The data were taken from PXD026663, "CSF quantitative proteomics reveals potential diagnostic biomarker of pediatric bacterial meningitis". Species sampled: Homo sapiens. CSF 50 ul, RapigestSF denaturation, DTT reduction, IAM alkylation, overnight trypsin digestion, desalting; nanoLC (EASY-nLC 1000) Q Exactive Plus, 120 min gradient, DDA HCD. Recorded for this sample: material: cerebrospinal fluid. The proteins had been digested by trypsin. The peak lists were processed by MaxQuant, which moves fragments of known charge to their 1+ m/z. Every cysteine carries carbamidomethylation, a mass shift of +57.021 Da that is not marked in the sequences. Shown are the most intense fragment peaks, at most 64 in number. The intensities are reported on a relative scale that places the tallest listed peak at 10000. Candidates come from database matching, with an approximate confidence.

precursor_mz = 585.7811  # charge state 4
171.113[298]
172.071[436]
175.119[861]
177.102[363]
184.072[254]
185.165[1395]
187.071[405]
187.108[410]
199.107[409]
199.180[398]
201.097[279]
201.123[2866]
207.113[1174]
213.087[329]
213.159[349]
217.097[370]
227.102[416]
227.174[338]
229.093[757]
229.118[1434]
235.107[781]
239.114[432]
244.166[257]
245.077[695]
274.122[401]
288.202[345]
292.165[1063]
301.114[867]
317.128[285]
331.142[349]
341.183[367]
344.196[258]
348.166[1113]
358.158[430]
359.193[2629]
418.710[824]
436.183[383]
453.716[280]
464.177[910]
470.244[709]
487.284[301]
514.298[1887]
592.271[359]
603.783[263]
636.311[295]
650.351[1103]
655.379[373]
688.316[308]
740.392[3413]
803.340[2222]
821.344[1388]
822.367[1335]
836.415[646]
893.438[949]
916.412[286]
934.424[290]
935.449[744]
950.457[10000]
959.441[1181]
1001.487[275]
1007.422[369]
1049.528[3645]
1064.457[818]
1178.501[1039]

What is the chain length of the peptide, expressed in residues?
23 residues.

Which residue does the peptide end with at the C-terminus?
That is lysine (K).

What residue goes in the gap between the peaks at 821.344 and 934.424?
The gap equals 113.080 and corresponds to leucine or isoleucine (L/I), which has a residue mass of 113.084.

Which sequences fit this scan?
#1 GGGGFSDKDLEDIVGGGEYKPDK: firm, 99%

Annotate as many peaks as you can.
172.071	b3
185.165	int IV-CO
187.071	int GE
201.097	a4
201.123	int DL-CO
207.113	int FS-CO
213.087	int PD
213.159	int IV
217.097	int FS-H2O
229.093	b4
229.118	int DL
235.107	int FS
245.077	int ED
292.165	int YK
301.114	int GGGE
341.183	y3-H2O
358.158	int DLE
359.193	y3
418.710	y7++
487.284	y4
650.351	y5
803.340	b9-H2O
821.344	b9
836.415	y7
893.438	y8
916.412	b10-H2O
934.424	b10
950.457	y9
1049.528	y10
1178.501	b12

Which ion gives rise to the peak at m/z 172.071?
m/z 172.071 is assigned as b3, that is, the first 3 residues (GGG), charge 1+.

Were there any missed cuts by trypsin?
1, C-terminal to K8.

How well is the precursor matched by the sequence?
The calculated m/z is 585.7802, so the error is +1.5 ppm.

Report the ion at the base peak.
The ion y9 gives the peak at m/z 950.457; it corresponds to the last 9 residues (GGGEYKPDK), charge 1+.